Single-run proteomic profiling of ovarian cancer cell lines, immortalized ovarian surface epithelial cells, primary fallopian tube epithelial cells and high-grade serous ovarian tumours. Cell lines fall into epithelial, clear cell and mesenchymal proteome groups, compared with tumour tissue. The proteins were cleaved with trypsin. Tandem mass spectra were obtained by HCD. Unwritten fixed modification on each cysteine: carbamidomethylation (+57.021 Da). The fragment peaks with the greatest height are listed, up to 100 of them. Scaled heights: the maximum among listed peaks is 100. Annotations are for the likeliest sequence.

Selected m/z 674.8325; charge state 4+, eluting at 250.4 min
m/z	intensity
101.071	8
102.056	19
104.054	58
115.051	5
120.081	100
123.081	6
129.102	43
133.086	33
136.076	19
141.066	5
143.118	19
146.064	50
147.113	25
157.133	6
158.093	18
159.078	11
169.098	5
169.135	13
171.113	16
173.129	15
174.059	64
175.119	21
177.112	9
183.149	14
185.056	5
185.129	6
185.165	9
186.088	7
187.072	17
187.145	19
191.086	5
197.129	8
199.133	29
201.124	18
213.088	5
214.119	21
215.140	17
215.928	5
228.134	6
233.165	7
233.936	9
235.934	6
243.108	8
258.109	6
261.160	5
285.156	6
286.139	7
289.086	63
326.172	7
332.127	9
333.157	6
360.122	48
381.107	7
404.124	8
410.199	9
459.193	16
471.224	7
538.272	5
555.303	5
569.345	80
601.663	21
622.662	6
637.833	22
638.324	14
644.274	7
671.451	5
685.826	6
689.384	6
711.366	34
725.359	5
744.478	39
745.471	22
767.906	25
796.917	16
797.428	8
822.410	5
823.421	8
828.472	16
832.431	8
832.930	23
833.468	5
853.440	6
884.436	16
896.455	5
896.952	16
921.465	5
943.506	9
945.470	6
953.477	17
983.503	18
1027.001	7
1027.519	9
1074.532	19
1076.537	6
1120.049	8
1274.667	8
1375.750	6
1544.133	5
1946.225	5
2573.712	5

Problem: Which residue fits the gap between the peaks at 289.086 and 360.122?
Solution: With a residue mass of 71.037, alanine (A) matches the gap of 71.036.

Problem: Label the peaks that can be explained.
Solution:
y1 +R: 175.12
y5: 569.35
y7 +MK: 828.47
y8 +D: 943.51
y9 +M: 1074.53
y11 +SL: 1274.67
y11++: 637.83
y12++ +F: 711.37
y13++ +L: 767.91
y14++ +E: 832.43
y15++ +Q: 896.46
y16++ +N: 953.48
y17++ +F: 1027.00
b1 +(ac)-M: 174.06
b2 +D: 289.09
b3 +A: 360.12
b4 +V: 459.19
b6 +NA: 644.27
y1-NH3: 158.09
y4-NH3++: 228.13
y14-H2O++: 823.42
a1: 146.06
a3: 332.13
internal AV-CO: 143.12
internal DA-CO: 159.08
internal AV: 171.11
internal SL-CO: 173.13
internal NA: 186.09
internal DA: 187.07
internal SL: 201.12
internal VN: 214.12
internal LF-CO: 233.17
internal NQ: 243.11
internal QE: 258.11
internal LF: 261.16
internal AVN: 285.16
internal DAV: 286.14
internal NAF: 333.16
Imm-Q: 101.07
Imm-E: 102.06
Imm-M: 104.05
Imm-F: 120.08

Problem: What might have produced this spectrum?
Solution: (ac)-MDAVNAFNQELFSLMDMKPPISR - very high, 99%

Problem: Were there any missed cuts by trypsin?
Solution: Missed cleavages: none.

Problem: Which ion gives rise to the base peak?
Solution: Assignment for m/z 120.081: Imm-F, i.e. the immonium ion of phenylalanine.

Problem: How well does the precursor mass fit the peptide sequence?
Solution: From the calculated m/z, 674.8275, an error of +7.4 ppm follows.

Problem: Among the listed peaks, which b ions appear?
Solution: b1, b2, b3, b4 and b6.